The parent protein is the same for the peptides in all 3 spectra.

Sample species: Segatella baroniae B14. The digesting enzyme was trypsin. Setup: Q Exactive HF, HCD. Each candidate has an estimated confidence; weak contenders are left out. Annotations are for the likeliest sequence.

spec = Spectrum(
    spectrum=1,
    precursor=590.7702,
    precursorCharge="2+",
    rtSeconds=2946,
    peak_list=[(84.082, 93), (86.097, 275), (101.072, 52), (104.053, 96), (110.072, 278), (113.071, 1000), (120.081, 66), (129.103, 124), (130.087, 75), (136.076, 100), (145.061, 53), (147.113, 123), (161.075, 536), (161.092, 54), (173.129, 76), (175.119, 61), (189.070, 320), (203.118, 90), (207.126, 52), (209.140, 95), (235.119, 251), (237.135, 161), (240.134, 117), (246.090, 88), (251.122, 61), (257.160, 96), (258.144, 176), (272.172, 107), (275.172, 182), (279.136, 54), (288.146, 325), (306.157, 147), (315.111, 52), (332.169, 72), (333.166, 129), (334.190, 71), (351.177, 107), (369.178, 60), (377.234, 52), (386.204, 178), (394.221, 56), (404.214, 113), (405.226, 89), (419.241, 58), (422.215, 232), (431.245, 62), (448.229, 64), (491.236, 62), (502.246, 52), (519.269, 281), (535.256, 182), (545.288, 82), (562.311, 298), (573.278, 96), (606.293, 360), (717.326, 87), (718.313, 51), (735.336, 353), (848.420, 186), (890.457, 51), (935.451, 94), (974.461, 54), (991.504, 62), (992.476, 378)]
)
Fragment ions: y1 147.113 | y2 275.172 | y3 404.214 | y4 535.256 | y5 606.293 | y6 735.336 | y7 848.420 | y8 935.451 | y9 992.476 | b2 189.070 | b3 246.090 | y1-H2O 129.103 | y1-NH3 130.087 | y2-H2O 257.160 | y2-NH3 258.144 | y3-H2O 386.204 | y6-H2O 717.326 | y6-NH3 718.313 | y9-H2O 974.461 | b4-H2O 315.111 | a2 161.075 | internal GS 145.061 | imm. K-NH3 84.082 | imm. L/I 86.097 | imm. Q 101.072 | imm. M 104.053
Putative IDs:
- GMGSLEAMEQK: confident, 99%

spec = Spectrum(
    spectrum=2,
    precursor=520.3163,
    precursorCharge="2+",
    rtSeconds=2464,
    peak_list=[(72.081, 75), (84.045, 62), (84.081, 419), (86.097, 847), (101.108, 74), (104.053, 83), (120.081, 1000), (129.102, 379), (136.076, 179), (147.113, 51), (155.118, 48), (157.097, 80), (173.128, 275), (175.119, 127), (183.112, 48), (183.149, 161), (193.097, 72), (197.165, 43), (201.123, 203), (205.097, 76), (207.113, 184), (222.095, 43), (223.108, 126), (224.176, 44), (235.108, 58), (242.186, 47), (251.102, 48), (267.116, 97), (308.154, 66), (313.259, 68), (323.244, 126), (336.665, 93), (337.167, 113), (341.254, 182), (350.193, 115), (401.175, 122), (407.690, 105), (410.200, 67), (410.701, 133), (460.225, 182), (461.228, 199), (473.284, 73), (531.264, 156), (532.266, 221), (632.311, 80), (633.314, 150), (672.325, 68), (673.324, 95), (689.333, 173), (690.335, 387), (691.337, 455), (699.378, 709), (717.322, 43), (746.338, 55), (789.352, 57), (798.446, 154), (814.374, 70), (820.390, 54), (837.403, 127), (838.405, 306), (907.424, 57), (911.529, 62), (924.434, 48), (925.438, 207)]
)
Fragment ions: y1 175.119 | y5 473.284 | y7 699.378 | y7^2 350.193 | y8 798.446 | y9 911.529 | b2 242.186 | b3 341.254 | b2-H2O 224.176 | b3-H2O 323.244 | a1 101.108 | a3 313.259 | imm. V 72.081 | imm. E-H2O 84.045 | imm. K-NH3 84.081 | imm. L/I 86.097
Putative IDs:
- KLVPEGIAGR: confident, 99%
Looks chimeric with: LSFGTAGNNR/2 at m/z 518.76, with b2 201.123 | y4 460.225 | y5 531.264 | y6 632.311 | y7 689.333

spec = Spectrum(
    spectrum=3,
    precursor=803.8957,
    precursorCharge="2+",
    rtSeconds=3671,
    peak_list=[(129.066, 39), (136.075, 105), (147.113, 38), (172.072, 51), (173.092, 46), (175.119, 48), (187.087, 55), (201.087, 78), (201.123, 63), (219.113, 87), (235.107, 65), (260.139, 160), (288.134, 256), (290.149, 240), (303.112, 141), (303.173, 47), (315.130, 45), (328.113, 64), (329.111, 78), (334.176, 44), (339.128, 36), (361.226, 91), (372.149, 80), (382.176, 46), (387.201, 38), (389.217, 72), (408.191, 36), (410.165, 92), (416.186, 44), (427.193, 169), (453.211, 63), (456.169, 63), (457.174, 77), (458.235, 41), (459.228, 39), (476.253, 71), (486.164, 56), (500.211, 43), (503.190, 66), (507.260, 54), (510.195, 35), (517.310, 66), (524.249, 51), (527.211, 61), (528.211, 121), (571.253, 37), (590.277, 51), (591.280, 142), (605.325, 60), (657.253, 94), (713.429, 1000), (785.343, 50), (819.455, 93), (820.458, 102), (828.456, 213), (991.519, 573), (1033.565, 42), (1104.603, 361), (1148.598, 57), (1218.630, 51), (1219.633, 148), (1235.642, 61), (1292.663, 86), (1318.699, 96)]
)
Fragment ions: y1 175.119 | y4 517.310 | y6 713.429 | y7 828.456 | y8 991.519 | y9 1104.603 | y10 1235.642 | y11 1292.663 | b2 201.087 | b3 315.130 | b4 372.149 | b5 503.190 | b5-NH3 486.164 | a2 173.092 | internal NG 172.072 | internal VT 201.123 | internal NGM 303.112 | imm. Y 136.075
Putative IDs:
- AENGMIYDPVTIQR: confident, 99%
Looks chimeric with: TWVADNVTLSNGSIK/2 at m/z 802.91, with y1 147.113 | b2 288.134 | b3 387.201 | y6 605.325 | y8 819.455 | y12 1218.630

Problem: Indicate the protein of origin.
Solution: Inosine-5'-monophosphate dehydrogenase (guaB, D8DZV6).

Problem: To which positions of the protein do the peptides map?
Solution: AENGMIYDPVTIQR (94-107), GMGSLEAMEQK (391-401), KLVPEGIAGR (418-427).

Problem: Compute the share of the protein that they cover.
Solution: 35/494 residues (7%).